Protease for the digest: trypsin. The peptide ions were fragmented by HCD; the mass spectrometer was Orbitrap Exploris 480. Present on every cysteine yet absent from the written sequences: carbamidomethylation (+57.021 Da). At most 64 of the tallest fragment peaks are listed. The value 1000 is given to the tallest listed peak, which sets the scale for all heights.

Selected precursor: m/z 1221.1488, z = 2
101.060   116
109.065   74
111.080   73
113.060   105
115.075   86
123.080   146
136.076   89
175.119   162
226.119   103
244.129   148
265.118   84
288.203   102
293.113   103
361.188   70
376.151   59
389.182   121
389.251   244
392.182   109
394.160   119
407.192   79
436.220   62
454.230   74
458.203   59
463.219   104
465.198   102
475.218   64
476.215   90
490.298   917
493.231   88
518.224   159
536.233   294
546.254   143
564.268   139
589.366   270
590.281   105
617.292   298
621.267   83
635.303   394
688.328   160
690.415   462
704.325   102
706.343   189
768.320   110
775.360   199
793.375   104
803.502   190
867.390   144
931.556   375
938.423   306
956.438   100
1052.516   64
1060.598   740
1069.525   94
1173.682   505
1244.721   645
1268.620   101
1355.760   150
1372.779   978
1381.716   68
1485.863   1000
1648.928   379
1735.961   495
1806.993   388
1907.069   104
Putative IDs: {"AATYEVASYIQAIEQLTVTTLR": "confident"}
Intensity explained: 85% | Cleavages seen: 19 of 21 | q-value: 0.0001 | Stretches of unproven order: A1-T3
Ions assigned: Imm-Y = 136.076, y1 = 175.119, b3-H2O = 226.119, b3 = 244.129, int TY = 265.118, y2 = 288.203, int YE = 293.113, int TYE-H2O = 376.151, b4-H2O = 389.182, y3 = 389.251, int YEV = 392.182, int TYE = 394.160, b4 = 407.192, int YEVA = 463.219, int ATYE = 465.198, y4 = 490.298, int TYEV = 493.231, b5-H2O = 518.224, b5 = 536.233, y5 = 589.366, b6-H2O = 617.292, b6 = 635.303, b7-H2O = 688.328, y6 = 690.415, b7 = 706.343, b8-H2O = 775.360, b8 = 793.375, y7 = 803.502, y8 = 931.556, b9-H2O = 938.423, b9 = 956.438, y9 = 1060.598, b10 = 1069.525, y10 = 1173.682, y11 = 1244.721, b12 = 1268.620, y12-NH3 = 1355.760, y12 = 1372.779, y13 = 1485.863, y14 = 1648.928, y15 = 1735.961, y16 = 1806.993